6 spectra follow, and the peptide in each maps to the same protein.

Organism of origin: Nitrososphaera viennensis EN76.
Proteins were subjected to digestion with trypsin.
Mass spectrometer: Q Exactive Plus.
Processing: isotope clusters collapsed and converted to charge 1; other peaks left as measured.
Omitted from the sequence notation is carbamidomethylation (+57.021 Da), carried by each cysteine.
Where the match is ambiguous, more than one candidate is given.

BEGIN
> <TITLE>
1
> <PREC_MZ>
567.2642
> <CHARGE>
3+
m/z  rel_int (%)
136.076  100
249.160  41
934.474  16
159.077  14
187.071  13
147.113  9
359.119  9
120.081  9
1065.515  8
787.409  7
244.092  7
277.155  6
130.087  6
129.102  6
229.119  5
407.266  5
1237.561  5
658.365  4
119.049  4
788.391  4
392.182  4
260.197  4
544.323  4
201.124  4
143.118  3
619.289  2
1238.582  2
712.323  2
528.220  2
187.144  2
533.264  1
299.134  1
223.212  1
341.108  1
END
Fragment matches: 120.081 (imm(F)); 129.102 (y1-H2O); 130.087 (y1-NH3); 136.076 (imm(Y)); 147.113 (y1); 159.077 (int DA-CO); 187.071 (int DA); 201.124 (int LD-CO); 229.119 (int LD); 244.092 (int EN); 249.160 (a2); 260.197 (y2); 277.155 (b2); 359.119 (int DAGD); 392.182 (b3); 407.266 (y3); 528.220 (int FENH); 533.264 (y8(2+)); 544.323 (y4); 619.289 (y10(2+)); 658.365 (y5); 712.323 (y12(2+)); 787.409 (y6); 934.474 (y7); 1065.515 (y8); 1237.561 (y10)
Best hit: YLDAGDMFENHFLK 99%

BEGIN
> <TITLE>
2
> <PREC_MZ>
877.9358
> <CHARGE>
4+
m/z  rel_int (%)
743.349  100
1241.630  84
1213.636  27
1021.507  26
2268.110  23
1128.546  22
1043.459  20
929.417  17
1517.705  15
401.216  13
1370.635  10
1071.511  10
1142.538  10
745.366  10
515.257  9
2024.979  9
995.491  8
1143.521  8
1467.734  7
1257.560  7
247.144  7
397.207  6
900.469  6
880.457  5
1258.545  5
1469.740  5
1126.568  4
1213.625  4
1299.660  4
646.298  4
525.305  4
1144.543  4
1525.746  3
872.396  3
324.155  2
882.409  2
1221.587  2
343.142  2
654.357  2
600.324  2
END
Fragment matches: 247.144 (b2); 324.155 (int PEP); 343.142 (int PMN); 397.207 (int GLPE); 401.216 (y3); 515.257 (y4); 525.305 (int PIADK); 646.298 (y5); 743.349 (y6); 872.396 (y7); 929.417 (y8); 1021.507 (y18(2+)); 1043.459 (y9); 1071.511 (b10); 1128.546 (b11); 1142.538 (y10); 1213.636 (a12); 1241.630 (b12); 1257.560 (y11); 1370.635 (y12); 1467.734 (b14); 1517.705 (y13); 2024.979 (y18-NH3); 2268.110 (y20)
Best hit: VFDGLGRPNDGLPEPIADKFLDVNGEPMNPER 99%

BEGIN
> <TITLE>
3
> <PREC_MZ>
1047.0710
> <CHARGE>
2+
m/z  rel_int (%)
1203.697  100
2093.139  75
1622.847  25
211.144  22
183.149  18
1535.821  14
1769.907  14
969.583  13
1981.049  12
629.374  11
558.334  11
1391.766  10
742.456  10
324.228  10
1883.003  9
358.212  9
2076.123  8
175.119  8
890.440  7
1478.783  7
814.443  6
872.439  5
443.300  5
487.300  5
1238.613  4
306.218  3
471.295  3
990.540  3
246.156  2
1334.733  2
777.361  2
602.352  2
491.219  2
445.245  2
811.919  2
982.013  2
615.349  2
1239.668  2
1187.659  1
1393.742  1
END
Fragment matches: 175.119 (y1); 183.149 (a2); 211.144 (b2); 246.156 (y2); 306.218 (b3-H2O); 324.228 (b3); 358.212 (int PIF); 443.300 (a4); 445.245 (int PIFS); 471.295 (b4); 487.300 (y4); 558.334 (b5); 602.352 (y11(2+)); 615.349 (b6); 629.374 (y6); 742.456 (y7); 811.919 (y16(2+)); 872.439 (b9-H2O); 890.440 (b9); 969.583 (y9); 982.013 (y19-NH3(2+)); 990.540 (y19(2+)); 1203.697 (y11); 1238.613 (b12); 1334.733 (y12); 1391.766 (y13); 1478.783 (y14); 1535.821 (b15); 1622.847 (y16); 1769.907 (y17); 1883.003 (y18); 2093.139 (prec)
Best hit: LPIFSGSGMPHNILAAQIAR 99%

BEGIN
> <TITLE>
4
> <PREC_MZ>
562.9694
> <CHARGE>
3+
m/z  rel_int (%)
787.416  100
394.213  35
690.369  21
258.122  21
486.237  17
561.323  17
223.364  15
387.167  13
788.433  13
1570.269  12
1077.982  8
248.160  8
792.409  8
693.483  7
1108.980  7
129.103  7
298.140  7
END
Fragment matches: 129.103 (y1-H2O); 248.160 (y2); 258.122 (b2); 298.140 (int PEA); 387.167 (b3); 394.213 (y7(2+)); 486.237 (b4); 561.323 (y5); 690.369 (y6); 787.416 (y7)
Best hit: AWEVLSTLPEAELTK 99%

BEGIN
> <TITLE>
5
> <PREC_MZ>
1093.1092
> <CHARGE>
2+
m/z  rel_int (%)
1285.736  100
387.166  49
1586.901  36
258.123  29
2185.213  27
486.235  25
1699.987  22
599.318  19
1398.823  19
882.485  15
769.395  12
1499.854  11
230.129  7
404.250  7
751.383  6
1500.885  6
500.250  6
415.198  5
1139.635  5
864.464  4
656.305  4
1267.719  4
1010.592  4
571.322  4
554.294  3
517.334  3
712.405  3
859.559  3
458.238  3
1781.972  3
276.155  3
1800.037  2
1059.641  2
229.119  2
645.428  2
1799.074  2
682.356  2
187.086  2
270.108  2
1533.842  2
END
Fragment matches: 229.119 (int EV); 230.129 (a2); 258.123 (b2); 276.155 (y2); 387.166 (b3); 404.250 (y3); 415.198 (int WEV); 458.238 (a4); 486.235 (b4); 517.334 (y4); 571.322 (a5); 599.318 (b5); 645.428 (y5); 769.395 (b7-H2O); 859.559 (y7); 1059.641 (y9); 1267.719 (y11-H2O); 1285.736 (y11); 1398.823 (y12); 1586.901 (y14); 1699.987 (y15); 1781.972 (b16); 2185.213 (prec)
Best hit: AWEVLSTLPEAELTKIKEK 99%

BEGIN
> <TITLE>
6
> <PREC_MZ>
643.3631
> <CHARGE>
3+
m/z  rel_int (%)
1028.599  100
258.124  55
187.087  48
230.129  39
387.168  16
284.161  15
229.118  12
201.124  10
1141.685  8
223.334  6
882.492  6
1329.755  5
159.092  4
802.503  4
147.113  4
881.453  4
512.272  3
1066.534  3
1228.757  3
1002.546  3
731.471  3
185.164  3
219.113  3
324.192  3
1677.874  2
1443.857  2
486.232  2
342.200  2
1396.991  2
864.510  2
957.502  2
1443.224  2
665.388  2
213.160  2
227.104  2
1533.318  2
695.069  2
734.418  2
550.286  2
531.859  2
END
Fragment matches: 147.113 (y1); 159.092 (imm(W)); 185.164 (int VL-CO); 201.124 (int LS); 213.160 (int VL); 227.104 (int PE); 229.118 (int EV); 230.129 (a2); 258.124 (b2); 324.192 (int EVL-H2O); 342.200 (int EVL); 387.168 (b3); 486.232 (b4); 665.388 (y12(2+)); 731.471 (y6); 802.503 (y7); 882.492 (b16-H2O(2+)); 1028.599 (y9); 1141.685 (y10); 1329.755 (y12)
Best hit: AWEVLSTLPEAELTKIK 99%

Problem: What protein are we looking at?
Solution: A-type ATP synthase subunit B (atpB, A0A060HSU8).

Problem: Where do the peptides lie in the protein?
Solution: VFDGLGRPNDGLPEPIADKFLDVNGEPMNPER (94-125), LPIFSGSGMPHNILAAQIAR (152-171), YLDAGDMFENHFLK (406-419), AWEVLSTLPEAELTK (435-449), AWEVLSTLPEAELTKIK (435-451), AWEVLSTLPEAELTKIKEK (435-453).

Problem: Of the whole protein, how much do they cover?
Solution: Residue count: 85 covered of 463 total (18%).